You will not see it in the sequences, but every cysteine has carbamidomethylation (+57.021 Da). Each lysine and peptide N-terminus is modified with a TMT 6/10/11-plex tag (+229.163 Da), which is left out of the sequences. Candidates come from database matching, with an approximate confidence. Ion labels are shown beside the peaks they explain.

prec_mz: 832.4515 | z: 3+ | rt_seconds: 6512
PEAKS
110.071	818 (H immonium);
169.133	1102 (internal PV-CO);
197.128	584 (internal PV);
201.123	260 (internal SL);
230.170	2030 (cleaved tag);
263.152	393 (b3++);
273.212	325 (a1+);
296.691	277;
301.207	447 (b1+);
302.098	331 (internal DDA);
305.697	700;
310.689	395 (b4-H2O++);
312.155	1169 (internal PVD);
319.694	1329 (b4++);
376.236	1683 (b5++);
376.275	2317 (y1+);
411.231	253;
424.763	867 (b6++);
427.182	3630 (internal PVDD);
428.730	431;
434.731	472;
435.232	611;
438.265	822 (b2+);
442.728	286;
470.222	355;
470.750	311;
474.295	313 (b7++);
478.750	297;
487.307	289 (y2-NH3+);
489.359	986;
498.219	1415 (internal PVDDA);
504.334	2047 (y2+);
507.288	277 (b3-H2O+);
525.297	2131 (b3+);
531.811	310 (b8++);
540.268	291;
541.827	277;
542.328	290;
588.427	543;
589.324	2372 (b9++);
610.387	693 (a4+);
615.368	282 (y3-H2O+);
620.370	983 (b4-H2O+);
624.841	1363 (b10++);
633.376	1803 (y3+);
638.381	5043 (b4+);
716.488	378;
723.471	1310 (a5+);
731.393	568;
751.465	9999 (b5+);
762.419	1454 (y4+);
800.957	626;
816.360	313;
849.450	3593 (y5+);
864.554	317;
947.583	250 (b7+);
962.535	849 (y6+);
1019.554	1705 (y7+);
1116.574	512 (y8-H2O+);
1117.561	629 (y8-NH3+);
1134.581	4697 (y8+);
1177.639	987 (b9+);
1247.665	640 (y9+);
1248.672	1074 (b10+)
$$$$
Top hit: AHSLLPVDDAIN(+0.98)GLSEEQK [99%]
Chemical formula: C103[13C]8H181N25[15N]2O37 | Monoisotopic mass: 2494.3321 Da | Precursor error: +0.2 ppm | Explained intensity: 88% | Bond coverage: 18 of 18 | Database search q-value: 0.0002 | Protein match: Isovaleryl-CoA dehydrogenase, mitochondrial (IVD, A0ABI7Y7Z3) | Position in protein: 35-53 | Neutral mass: 2494.333 Da | Order taken from the database: none

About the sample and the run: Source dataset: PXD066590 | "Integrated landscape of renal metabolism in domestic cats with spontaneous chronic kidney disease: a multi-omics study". In terms of species, the sample is from Felis catus. Recorded for this sample: material: kidney medulla. Enzyme used for proteolysis: trypsin. The peptides were measured on Orbitrap Fusion Lumos.